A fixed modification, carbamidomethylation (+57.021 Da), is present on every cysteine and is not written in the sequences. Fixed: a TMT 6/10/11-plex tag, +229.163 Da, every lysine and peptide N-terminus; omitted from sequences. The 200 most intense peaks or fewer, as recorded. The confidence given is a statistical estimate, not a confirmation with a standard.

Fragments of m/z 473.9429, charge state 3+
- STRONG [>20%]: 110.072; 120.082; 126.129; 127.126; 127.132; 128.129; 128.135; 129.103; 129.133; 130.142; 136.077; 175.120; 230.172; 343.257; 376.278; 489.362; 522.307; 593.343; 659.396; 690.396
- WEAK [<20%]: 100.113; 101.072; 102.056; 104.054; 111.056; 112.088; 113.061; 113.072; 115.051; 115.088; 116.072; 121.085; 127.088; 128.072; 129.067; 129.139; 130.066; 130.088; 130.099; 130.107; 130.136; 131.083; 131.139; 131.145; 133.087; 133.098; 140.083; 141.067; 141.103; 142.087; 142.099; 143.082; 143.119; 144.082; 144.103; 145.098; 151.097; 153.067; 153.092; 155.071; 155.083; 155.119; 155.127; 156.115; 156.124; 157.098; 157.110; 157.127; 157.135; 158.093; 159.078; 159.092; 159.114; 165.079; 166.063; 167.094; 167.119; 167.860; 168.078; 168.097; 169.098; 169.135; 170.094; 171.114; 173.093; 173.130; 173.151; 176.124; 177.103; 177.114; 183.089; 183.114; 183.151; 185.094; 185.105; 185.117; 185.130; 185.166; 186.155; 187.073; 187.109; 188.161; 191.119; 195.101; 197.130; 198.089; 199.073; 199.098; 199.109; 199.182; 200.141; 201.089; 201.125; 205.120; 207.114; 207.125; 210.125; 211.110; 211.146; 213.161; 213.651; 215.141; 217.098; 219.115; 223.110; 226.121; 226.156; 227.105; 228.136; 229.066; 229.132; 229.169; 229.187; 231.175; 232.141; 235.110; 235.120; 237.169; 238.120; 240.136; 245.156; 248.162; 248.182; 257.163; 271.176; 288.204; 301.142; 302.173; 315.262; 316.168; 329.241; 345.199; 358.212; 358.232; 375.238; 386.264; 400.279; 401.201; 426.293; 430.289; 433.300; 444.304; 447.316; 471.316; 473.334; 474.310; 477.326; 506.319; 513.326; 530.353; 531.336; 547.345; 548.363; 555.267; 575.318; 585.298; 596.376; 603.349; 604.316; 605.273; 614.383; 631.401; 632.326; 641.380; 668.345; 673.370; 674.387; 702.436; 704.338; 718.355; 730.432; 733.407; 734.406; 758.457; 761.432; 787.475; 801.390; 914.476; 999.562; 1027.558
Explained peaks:
  175.120 y1+
  288.204 y2+
  375.238 y3+
  522.307 y4+
  593.343 y5+
  690.396 y6+
  761.432 y7+
  343.257 b1+
  444.304 b2+
  531.336 b3+
  659.396 b4+
  730.432 b5+
  157.110 y1-H2O+
  158.093 y1-NH3+
  271.176 y2-NH3+
  358.212 y3-NH3+
  673.370 y6-NH3+
  426.293 b2-H2O+
  513.326 b3-H2O+
  641.380 b4-H2O+
  315.262 a1+
  631.401 a4+
  702.436 a5+
  240.136 int APA
  316.168 int PAF
  101.072 immonium Q
  112.088 immonium R-NH3
  120.082 immonium F
  230.172 intact tag
  126.129 reporter
  127.126 reporter
  127.132 reporter
  128.129 reporter
  128.135 reporter
  129.133 reporter
  129.139 reporter
  130.136 reporter
  130.142 reporter
  131.139 reporter
  131.145 reporter
  121.085 immonium F isotope
  176.124 y1+ isotope
  231.175 intact tag isotope
ID: ITSQAPAFSLR, 0.99
Modified residues: only the fixed ones
Formula: C61[13C]4H107N16[15N]O18
Monoisotopic mass: 1418.8085 Da
Precursor mass error: -1.1 ppm
Taxon: Cupriavidus necator
Observed mass: 1418.807 Da

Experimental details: The sample comes from Cupriavidus necator H16. Sample conditions: strain: H16; material: cells. Digestion: trypsin. Instrument: Q Exactive. Processing: isotope clusters collapsed and converted to charge 1; other peaks left as measured.